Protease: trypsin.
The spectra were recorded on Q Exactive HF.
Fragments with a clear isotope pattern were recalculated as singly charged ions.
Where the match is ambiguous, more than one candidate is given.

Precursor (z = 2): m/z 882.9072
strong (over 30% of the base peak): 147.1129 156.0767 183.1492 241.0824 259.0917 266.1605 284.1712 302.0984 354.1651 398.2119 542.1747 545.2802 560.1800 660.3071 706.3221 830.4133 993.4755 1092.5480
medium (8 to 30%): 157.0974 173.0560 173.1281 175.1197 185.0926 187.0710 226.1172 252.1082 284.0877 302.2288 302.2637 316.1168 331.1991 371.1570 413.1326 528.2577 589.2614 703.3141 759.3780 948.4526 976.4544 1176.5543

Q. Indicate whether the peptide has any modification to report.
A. Nope.

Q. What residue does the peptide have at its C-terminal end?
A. K (lysine).

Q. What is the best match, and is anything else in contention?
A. DGEEEIVYAVDFNHK, probability 99%

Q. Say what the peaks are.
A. {"993.4755": "y8", "1092.5480": "y9", "259.0917": "EE internal", "830.4133": "y7", "302.0984": "b3", "545.2802": "y4", "284.1712": "y2", "241.0824": "EE-H2O internal", "147.1129": "y1", "660.3071": "y5", "542.1747": "b5-H2O", "398.2119": "y3", "560.1800": "b5", "266.1605": "y2-H2O", "284.0877": "b3-H2O", "173.0560": "b2", "976.4544": "y8-NH3", "528.2577": "y4-NH3", "759.3780": "y6", "252.1082": "NH internal", "413.1326": "b4-H2O", "187.0710": "GE internal"}

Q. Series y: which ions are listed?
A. y1, y2, y3, y4, y5, y6, y7, y8 and y9.